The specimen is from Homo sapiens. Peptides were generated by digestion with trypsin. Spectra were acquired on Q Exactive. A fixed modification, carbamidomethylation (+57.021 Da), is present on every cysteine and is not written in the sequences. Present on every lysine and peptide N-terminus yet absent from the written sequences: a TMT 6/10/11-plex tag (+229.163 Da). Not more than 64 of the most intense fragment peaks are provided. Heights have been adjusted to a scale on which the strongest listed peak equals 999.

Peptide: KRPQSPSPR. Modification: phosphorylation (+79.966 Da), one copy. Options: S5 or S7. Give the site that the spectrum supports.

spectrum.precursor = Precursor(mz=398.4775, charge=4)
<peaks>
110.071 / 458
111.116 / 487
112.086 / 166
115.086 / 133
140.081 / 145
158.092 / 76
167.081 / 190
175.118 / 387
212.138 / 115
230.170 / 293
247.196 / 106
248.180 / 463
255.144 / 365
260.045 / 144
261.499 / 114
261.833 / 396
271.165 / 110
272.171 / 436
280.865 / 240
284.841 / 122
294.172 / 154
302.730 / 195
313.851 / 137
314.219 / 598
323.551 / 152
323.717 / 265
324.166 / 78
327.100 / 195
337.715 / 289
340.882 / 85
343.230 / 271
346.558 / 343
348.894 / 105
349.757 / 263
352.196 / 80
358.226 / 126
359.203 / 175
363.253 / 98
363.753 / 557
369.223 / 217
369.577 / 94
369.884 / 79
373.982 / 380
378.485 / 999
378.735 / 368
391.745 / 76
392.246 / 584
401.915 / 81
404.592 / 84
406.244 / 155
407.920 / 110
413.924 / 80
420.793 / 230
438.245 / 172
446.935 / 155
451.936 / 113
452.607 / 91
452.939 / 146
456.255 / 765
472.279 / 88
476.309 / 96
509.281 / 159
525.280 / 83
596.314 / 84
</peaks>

ion(s): y3+ at 359.203 and y4+ at 456.255 | fits: S5 | does not fit: S7. KRPQS[Phospho]PSPR, modified at S5.

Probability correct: 0.98
Assigned peaks: 112.086 immonium R-NH3 | 158.092 y1-NH3+ | 175.118 y1+ | 230.170 tag ion | 255.144 y2-NH3+ | 272.171 y2+ | 280.865 b3+++ | 323.551 b4+++ | 359.203 y3+ | 363.753 b2-NH3++ | 373.982 parent-H3PO4++++ | 420.793 b3++ | 438.245 y4-H2O+ | 456.255 y4+ | 476.309 b4-NH3++ | 525.280 y5-H3PO4+